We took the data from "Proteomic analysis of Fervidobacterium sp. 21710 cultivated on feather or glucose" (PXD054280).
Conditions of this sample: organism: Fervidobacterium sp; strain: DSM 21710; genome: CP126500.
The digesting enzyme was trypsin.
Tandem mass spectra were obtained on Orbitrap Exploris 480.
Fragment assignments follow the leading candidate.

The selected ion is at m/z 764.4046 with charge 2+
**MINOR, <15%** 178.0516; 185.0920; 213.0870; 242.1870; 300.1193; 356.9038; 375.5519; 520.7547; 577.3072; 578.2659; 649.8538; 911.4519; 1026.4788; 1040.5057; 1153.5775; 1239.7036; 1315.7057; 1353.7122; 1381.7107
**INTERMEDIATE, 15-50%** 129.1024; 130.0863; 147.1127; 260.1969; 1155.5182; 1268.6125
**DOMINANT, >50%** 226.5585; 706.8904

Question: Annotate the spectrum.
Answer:
mz,ion
147.11,y1
260.20,y2
1315.71,y11
706.89,y12 2+
213.09,b2
300.12,b3
911.45,b8
1026.48,b9
1155.52,b10
578.27,b10 2+
1268.61,b11
1381.71,b12
129.10,y1-H2O
130.09,y1-NH3
242.19,y2-H2O
649.85,y11-NH3 2+
185.09,a2

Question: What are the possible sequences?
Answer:
  DPSINDRLDEILK [0.99]

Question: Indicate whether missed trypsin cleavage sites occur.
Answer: 1 altogether: after R7.

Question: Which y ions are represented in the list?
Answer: y1, y2, y11 and y12.

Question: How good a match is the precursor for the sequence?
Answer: theoretical_mz=764.4043; error=+0.4 ppm.

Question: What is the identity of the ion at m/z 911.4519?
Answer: Ion b8 is the peak at m/z 911.4519: the first 8 residues (DPSINDRL), charge 1+.